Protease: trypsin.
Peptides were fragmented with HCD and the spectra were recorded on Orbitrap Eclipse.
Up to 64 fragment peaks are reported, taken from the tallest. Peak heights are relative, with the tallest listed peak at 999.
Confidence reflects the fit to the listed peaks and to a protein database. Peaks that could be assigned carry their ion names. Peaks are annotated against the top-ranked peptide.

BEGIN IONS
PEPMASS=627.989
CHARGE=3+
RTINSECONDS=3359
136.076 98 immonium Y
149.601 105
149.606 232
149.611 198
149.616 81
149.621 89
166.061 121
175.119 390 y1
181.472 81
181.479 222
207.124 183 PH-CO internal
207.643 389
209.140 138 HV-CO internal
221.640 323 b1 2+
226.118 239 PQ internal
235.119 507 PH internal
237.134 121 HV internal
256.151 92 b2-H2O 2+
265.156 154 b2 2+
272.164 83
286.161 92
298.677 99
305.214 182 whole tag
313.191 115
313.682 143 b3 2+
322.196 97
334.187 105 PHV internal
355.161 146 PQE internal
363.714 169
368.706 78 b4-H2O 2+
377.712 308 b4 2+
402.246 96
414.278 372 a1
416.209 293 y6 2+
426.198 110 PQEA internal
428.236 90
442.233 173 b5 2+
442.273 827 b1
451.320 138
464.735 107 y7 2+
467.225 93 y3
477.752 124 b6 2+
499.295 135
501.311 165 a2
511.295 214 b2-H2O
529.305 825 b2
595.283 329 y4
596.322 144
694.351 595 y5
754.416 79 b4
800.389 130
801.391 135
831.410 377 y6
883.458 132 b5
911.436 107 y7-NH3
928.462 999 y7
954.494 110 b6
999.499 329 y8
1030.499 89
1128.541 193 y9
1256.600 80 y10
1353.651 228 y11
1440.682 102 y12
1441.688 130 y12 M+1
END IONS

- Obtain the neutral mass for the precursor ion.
  The expression (m/z − 1.00728) × 3 evaluates to 1880.945 Da.

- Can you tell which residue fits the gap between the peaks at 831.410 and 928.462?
  The gap is 97.052, which matches proline (P), residue mass 97.053.

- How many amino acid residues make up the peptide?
  Its length is 13 residues.

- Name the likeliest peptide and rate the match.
  (+304.21)-HSPQEAPHVQYER - 0.99

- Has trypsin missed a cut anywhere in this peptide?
  Zero.